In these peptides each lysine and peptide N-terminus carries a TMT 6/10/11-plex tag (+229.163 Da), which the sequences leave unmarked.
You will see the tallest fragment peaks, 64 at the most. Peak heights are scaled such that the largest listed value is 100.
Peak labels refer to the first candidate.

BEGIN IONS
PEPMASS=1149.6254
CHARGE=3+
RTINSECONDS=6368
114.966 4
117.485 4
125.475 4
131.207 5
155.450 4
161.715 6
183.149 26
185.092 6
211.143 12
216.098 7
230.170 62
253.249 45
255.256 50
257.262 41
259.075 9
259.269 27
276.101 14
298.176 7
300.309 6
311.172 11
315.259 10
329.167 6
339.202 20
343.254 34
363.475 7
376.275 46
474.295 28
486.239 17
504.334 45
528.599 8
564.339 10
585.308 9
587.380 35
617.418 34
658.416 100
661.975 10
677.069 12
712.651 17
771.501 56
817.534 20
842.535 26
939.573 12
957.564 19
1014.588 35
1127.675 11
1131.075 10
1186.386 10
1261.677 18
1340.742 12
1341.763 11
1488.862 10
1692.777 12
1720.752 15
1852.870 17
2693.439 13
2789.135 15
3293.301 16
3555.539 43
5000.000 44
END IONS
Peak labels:
ion	m/z
b4	658.416
intact tag	230.170
b5	771.501
y1	376.275
y2	504.334
b8	1014.588
b3	587.380
y3	617.418
b1	343.254
b2	474.295
internal-PI-CO	183.149
b6	842.535
internal-PIQ	339.202
y5	817.534
b7	957.564
internal-PIQM(+15.99)	486.239
internal-QM(+15.99)	276.101
b12-H2O	1340.742
internal-PI	211.143
b9	1127.675
a1	315.259
internal-PIQM(+15.99)V	585.308
internal-SPI	298.176
internal-SQ	216.098
internal-SP	185.092
Likeliest peptide: IMLAIADGLGSSPIQM(+15.99)VLEDDSQSLLQK
Certainty: 90%
PTMs: oxidation on M16 | Monoisotopic mass: 3445.8454 Da | Species: Pisum sativum | Observed mass: 3445.854 Da

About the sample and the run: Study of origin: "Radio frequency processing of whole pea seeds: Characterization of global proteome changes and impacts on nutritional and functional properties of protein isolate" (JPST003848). Sampled organism(s): Lathyrus oleraceus subsp. oleraceus. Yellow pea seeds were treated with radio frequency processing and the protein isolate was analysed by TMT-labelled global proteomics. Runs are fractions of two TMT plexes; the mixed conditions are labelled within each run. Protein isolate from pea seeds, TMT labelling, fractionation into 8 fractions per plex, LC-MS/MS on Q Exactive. Sample details: material: seed protein isolate. The peptides result from digestion with trypsin. Spectrometer: Q Exactive.